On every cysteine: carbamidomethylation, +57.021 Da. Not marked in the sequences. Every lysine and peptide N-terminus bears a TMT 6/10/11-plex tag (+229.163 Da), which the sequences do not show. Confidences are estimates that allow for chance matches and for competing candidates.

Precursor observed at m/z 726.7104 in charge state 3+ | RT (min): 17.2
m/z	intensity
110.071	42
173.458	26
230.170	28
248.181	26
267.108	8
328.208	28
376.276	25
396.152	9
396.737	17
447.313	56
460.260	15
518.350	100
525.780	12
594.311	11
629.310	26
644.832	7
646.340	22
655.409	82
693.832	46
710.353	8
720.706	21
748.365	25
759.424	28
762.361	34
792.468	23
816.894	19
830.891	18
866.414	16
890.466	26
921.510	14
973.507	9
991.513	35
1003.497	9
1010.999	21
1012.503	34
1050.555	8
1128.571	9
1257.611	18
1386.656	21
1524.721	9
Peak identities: y3 = 518.350; y4 = 655.409; y2 = 447.313; b9++ = 693.832; Imm-H = 110.071; b6 = 991.513; b10++ = 762.361; b4 = 759.424; intact tag = 230.170; y4++ = 328.208; b8++ = 629.310; b5 = 890.466; y1 = 376.276; y5 = 792.468; b3 = 646.340; precursor-H2O+++ = 720.706; b9 = 1386.656; b11++ = 830.891; b8 = 1257.611; y5++ = 396.737; b12++ = 866.414; b2 = 460.260; y6 = 921.510; y7++ = 525.780; y8++ = 594.311; b7 = 1128.571; b6-H2O = 973.507; internal HEE = 396.152; y10++ = 710.353; y7 = 1050.555; internal HE = 267.108; y9++ = 644.832
Candidates, best first:
1) TEWIMTHEEHHAAK - 0.99
Modified residues: only the fixed ones
Elemental formula: C91[13C]8H150N24[15N]2O27S
Monoisotopic mass: 2177.1094 Da
Matched intensity: 83%
Protein match: Isoform 3 of ATP-dependent 6-phosphofructokinase, muscle type (PFKM, P08237-3)
Protein's organism: Homo sapiens
Neutral mass: 2177.109 Da
Order taken from the database: T1-E2

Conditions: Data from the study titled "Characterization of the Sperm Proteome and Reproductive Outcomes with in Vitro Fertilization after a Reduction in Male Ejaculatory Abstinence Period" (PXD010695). The sample was taken from Homo sapiens. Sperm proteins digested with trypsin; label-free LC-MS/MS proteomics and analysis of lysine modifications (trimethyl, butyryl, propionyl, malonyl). Experimental condition: material: sperm from semen; clinical group: normal. For digestion, trypsin was used. Acquired on Orbitrap Fusion with HCD.